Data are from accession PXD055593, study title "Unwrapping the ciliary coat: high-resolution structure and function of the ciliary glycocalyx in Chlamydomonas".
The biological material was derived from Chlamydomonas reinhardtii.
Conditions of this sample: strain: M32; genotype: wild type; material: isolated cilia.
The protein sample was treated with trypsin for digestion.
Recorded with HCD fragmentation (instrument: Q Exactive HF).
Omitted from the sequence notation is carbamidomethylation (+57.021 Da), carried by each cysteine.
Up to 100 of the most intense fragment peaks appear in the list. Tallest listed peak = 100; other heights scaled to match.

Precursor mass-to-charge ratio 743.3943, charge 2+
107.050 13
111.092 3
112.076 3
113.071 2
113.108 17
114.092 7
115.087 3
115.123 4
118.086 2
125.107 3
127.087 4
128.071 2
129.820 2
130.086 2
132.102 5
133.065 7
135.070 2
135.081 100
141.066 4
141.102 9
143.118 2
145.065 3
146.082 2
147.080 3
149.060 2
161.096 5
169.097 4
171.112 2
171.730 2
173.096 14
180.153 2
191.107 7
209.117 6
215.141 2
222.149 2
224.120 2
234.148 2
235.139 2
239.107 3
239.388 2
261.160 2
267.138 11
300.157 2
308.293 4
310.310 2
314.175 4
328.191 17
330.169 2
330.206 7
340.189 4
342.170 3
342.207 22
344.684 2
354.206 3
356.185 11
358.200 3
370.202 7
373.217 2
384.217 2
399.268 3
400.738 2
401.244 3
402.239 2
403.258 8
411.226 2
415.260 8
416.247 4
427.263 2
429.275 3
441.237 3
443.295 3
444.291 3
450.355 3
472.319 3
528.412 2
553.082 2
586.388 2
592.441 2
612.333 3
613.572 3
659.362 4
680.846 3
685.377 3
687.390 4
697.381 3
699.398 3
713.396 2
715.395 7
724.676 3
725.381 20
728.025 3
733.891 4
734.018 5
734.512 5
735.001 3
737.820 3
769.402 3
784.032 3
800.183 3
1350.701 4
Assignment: IEAPM(+15.99)QLAQNKNL (confidence 35%); else something else (confidence 65%)
Fragment annotation: y_1 132.102 | y_6 687.390 | y_7 2+ 400.738 | b_3 314.175 | b_4 411.226 | y_1-H2O 114.092 | a_2 215.141